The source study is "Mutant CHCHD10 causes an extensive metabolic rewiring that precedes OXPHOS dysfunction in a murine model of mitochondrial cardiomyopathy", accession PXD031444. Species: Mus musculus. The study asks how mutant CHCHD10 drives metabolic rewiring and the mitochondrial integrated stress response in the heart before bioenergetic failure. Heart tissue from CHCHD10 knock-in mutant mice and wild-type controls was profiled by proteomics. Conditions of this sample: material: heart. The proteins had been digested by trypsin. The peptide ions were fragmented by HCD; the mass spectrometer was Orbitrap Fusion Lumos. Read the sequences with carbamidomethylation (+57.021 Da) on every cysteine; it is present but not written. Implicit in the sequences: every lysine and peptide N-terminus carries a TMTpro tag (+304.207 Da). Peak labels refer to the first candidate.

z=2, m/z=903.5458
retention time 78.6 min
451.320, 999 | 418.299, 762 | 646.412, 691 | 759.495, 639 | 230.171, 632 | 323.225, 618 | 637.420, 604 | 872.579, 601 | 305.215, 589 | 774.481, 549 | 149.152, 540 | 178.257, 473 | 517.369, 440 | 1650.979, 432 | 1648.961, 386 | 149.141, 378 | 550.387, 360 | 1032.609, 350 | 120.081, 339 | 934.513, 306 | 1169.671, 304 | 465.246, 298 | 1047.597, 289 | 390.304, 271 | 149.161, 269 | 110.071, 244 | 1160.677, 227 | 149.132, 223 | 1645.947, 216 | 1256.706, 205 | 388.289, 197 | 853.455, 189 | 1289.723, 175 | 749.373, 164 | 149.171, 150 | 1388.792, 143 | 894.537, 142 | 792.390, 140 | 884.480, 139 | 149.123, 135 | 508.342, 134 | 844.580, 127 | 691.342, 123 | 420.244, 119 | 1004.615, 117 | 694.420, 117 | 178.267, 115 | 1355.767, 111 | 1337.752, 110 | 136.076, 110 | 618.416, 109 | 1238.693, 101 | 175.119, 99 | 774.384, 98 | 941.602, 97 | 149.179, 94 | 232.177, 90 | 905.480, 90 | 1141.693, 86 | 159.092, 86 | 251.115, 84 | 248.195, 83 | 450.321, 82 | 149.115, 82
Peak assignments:
* 451.320 = y1
* 418.299 = b1
* 646.412 = b3
* 759.495 = b4
* 637.420 = y3
* 872.579 = b5
* 305.215 = cleaved tag
* 774.481 = y4
* 517.369 = b2
* 550.387 = y2
* 1032.609 = b6
* 934.513 = y5
* 1169.671 = b7
* 1047.597 = y6
* 390.304 = a1
* 110.071 = H immonium
* 1160.677 = y7
* 1256.706 = b8
* 1289.723 = y8
* 1388.792 = y9
* 894.537 = prec-H2O++
* 844.580 = a5
* 1004.615 = a6
* 1355.767 = b9
* 1337.752 = b9-H2O
* 618.416 = a3
* 1238.693 = b8-H2O
Best candidate: LVELLCHSVK
Confidence in the match: very high
Elemental formula: C69[13C]14H142N16[15N]4O21S | Calculated monoisotopic mass: 1805.0730 Da | Share of listed intensity explained: 55% | Source protein: Podocalyxin (Podxl, Q9R0M4) | Location: 321-330 | Order taken from the database: none